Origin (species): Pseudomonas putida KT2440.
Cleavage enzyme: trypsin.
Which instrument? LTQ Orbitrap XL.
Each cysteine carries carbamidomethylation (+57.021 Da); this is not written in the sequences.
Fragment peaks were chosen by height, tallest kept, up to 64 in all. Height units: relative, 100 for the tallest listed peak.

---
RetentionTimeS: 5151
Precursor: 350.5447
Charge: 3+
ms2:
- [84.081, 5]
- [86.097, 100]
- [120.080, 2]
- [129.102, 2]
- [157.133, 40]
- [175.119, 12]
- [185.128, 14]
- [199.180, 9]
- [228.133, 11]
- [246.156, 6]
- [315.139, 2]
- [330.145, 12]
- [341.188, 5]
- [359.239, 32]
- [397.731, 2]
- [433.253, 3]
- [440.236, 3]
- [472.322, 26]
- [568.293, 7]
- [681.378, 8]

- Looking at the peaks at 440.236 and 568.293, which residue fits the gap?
  The gap comes to 128.057. The residue that fits is glutamine (Q), residue mass 128.059.

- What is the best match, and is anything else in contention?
  ALALLQQHR
Reliability: firm

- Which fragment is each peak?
  86.10  immonium L/I
157.13  a(2)+
175.12  y(1)+
185.13  b(2)+
397.73  y(6)++
433.25  y(7)++
440.24  y(3)+
568.29  y(4)+
681.38  y(5)+

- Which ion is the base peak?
  The identity of the m/z 86.097 peak is immonium L/I: the immonium ion of leucine or isoleucine.